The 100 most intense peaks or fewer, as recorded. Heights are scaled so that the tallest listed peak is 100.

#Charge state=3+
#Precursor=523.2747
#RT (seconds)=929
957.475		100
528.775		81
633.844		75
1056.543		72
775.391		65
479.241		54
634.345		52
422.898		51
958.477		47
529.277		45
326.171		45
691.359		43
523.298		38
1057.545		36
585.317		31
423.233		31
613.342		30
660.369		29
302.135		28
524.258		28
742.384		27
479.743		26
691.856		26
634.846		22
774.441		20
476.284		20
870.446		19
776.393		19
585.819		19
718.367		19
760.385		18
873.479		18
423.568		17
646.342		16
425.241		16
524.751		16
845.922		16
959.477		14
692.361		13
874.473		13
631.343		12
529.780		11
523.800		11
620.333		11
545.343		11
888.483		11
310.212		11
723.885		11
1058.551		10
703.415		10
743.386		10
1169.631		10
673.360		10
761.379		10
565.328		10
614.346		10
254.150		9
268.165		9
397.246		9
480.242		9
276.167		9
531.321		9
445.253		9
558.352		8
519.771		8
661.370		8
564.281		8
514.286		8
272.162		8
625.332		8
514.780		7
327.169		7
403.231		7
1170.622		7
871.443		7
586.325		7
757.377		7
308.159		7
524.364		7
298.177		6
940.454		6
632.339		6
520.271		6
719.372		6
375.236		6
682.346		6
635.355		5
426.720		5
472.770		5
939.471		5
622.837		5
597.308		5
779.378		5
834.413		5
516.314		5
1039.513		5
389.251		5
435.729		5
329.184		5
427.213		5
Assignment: SVDPIVSQEHSITR
Chance of being right: 99%
Mods: none; Calculated monoisotopic mass: 1566.8002 Da; Backbone bonds with an ion: 11 of 13; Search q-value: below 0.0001
Annotation: 276.17 = y2+, 389.25 = y3+, 476.28 = y4+, 613.34 = y5+, 742.38 = y6+, 870.45 = y7+, 435.73 = y7++, 957.48 = y8+, 479.24 = y8++, 1056.54 = y9+, 528.78 = y9++, 1169.63 = y10+, 585.32 = y10++, 633.84 = y11++, 422.90 = y11+++, 691.36 = y12++, 302.14 = b3+, 426.72 = y7-H2O++, 427.21 = y7-NH3++, 939.47 = y8-H2O+, 940.45 = y8-NH3+, 1039.51 = y9-NH3+, 519.77 = y9-H2O++, 625.33 = y11-NH3++, 682.35 = y12-H2O++, 310.21 = PIV internal, 326.17 = DPI internal, 397.25 = PIVS internal, 425.24 = VDPI internal, 423.23 = y11+++ iso1, 423.57 = y11+++ iso2, 479.74 = y8++ iso1, 480.24 = y8++ iso2, 520.27 = y9-H2O++ iso1, 529.28 = y9++ iso1, 529.78 = y9++ iso2, 585.82 = y10++ iso1, 586.33 = y10++ iso2, 614.35 = y5+ iso1, 634.35 = y11++ iso1, 634.85 = y11++ iso2, 691.86 = y12++ iso1, 692.36 = y12++ iso2, 743.39 = y6+ iso1, 871.44 = y7+ iso1, 958.48 = y8+ iso1, 959.48 = y8+ iso2, 1057.55 = y9+ iso1, 1058.55 = y9+ iso2

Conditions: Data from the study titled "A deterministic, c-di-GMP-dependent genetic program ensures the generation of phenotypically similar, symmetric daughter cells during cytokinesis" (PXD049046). Sample source (organism): Myxococcus xanthus. Sample conditions: material: cells; treatment: biotin 100 µM and cephalexin 35 µg/ml; time: 4 h; medium: 1% CTT liquid medium; extract: streptavidin enrichment of biotinylated proteins, on-bead tryptic digest. Digestion protease: trypsin. Acquisition details: instrument Orbitrap Exploris 480, fragmentation HCD.